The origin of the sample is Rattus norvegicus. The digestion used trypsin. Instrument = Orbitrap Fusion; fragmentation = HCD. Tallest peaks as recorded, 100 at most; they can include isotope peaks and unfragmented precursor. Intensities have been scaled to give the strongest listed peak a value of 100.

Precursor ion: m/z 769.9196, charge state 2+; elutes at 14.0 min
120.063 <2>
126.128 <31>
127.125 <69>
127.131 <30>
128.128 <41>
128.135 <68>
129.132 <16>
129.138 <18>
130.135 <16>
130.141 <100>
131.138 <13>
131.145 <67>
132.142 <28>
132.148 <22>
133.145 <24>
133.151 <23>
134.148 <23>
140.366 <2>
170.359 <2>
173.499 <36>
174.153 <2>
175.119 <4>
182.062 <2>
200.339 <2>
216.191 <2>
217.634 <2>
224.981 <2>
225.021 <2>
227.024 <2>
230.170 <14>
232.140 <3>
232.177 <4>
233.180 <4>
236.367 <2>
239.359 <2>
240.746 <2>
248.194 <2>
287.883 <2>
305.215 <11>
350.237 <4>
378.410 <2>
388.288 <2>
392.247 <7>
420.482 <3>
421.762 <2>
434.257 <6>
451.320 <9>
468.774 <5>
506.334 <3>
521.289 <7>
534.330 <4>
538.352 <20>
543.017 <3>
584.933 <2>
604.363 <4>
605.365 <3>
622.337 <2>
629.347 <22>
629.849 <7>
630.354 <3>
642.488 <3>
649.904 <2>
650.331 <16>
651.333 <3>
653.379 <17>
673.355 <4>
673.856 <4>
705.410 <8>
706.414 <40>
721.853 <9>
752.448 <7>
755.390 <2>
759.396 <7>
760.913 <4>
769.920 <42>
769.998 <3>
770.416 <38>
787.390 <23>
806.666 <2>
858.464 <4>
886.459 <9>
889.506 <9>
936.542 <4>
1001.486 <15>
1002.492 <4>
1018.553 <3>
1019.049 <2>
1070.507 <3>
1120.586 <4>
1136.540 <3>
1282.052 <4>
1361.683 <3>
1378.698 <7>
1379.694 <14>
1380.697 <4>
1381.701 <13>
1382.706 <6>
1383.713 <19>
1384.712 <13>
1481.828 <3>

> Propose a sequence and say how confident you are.
1) [TMTpro]-SEEHVDSK[TMTpro]	99%

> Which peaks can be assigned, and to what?
451.320 y1, 538.352 y2, 653.379 y3, 752.448 y4, 889.506 y5, 1018.553 y6, 392.247 b1, 521.289 b2, 650.331 b3, 787.390 b4, 886.459 b5, 1001.486 b6, 1070.507 b7-H2O, 622.337 a3, 759.396 a4, 858.464 a5, 760.913 precursor-H2O^2+, 769.920 precursor^2+, 305.215 tag ion, 126.128 reporter ion, 127.125 reporter ion, 127.131 reporter ion, 128.128 reporter ion, 128.135 reporter ion, 129.132 reporter ion, 129.138 reporter ion, 130.135 reporter ion, 130.141 reporter ion, 131.138 reporter ion, 131.145 reporter ion, 132.142 reporter ion, 132.148 reporter ion, 133.145 reporter ion, 133.151 reporter ion, 134.148 reporter ion, 651.333 b3 isotope, 770.416 precursor^2+ isotope, 1002.492 b6 isotope

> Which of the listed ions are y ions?
y1, y2, y3, y4, y5 and y6.